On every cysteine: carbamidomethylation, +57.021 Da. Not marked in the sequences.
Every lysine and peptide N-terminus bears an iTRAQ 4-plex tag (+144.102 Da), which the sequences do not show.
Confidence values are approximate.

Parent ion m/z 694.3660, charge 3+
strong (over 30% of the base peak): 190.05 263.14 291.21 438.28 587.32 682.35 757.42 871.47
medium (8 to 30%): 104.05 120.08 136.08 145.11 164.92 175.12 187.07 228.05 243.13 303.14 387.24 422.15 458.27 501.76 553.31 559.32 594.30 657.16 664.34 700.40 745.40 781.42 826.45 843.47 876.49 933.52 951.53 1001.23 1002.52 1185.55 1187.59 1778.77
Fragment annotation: 291.21 y1+ | 438.28 y2+ | 553.31 y3+ | 682.35 y4+ | 781.42 y5+ | 951.53 y7+ | 387.24 b2+ | 458.27 b3+ | 587.32 b4+ | 700.40 b5+ | 757.42 b6+ | 871.47 b7+ | 1187.59 b10+ | 664.34 y4-H2O+ | 876.49 y6-H2O+ | 933.52 y7-H2O+ | 559.32 a4+ | 843.47 a7+ | 243.13 internal-EL | 104.05 M immonium | 120.08 F immonium | 145.11 whole tag
Plausible peptides:
1. LEAELGNMQGLVEDFK (prob. 99%)
Calculated monoisotopic mass: 2080.0754 Da | Precursor error: +0.4 ppm | Protein match: Keratin, type II cytoskeletal 8 (Krt8, P11679) | Residues: 167-182 | Precursor neutral mass: 2080.076 Da

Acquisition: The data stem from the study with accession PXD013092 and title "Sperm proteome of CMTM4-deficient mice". The sample material stems from Mus musculus. Conditions of this sample: material: sperm; itraq mix: Cmtm4 knockout and wild type. Digestion was done with trypsin. Note that the instrument was Q Exactive.